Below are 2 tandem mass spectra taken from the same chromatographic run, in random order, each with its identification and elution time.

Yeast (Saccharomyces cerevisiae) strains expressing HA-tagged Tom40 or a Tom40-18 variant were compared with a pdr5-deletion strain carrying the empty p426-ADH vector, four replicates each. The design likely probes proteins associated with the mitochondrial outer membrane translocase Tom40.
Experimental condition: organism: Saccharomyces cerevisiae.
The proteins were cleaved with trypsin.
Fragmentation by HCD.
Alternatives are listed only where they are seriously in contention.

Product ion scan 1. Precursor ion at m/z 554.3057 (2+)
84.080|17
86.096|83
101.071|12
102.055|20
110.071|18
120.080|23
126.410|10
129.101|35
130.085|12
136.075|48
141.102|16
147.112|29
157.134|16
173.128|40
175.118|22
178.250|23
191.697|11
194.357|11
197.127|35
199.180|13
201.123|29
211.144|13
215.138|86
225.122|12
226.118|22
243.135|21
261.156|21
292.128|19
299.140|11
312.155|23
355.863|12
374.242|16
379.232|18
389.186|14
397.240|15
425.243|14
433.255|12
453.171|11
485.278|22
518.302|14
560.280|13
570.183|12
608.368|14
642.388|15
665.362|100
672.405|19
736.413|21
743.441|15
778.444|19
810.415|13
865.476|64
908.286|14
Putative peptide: ELSIYQLNK
Estimated confidence: 99%
Close rivals: nothing close
Peak labels:
- 147.112: y1
- 261.156: y2
- 374.242: y3
- 665.362: y5
- 778.444: y6
- 865.476: y7
- 243.135: b2
- 129.101: y1-H2O
- 130.085: y1-NH3
- 225.122: b2-H2O
- 312.155: b3-H2O
- 425.243: b4-H2O
- 102.055: a1
- 215.138: a2
- 173.128: int(LS-CO)
- 201.123: int(LS)
- 292.128: int(YQ)
- 84.080: immonium K-NH3
- 86.096: immonium L/I
- 101.071: immonium Q
- 136.075: immonium Y
Recorded at 80.2 min

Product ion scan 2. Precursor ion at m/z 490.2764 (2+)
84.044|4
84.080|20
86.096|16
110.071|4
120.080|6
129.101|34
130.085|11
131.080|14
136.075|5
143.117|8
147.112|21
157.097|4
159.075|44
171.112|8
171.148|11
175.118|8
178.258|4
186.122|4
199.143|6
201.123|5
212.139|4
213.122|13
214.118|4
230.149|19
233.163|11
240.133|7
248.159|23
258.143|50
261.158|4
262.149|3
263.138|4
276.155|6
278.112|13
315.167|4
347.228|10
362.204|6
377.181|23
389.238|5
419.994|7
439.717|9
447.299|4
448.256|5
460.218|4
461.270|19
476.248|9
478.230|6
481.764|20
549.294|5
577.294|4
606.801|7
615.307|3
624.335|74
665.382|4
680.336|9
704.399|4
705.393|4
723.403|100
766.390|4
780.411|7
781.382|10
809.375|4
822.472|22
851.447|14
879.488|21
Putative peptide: KADYLLEK
Estimated confidence: 99%
Close rivals: nothing close
Peak labels:
- 147.112: y1
- 276.155: y2
- 389.238: y3
- 665.382: y5
- 780.411: y6
- 851.447: y7
- 315.167: b3
- 478.230: b4
- 704.399: b6
- 129.101: y1-H2O
- 130.085: y1-NH3
- 258.143: y2-H2O
- 460.218: b4-H2O
- 481.764: parent-NH3^2
- 84.044: immonium E-H2O
- 84.080: immonium K-NH3
- 86.096: immonium L/I
- 136.075: immonium Y
Recorded at 60.0 min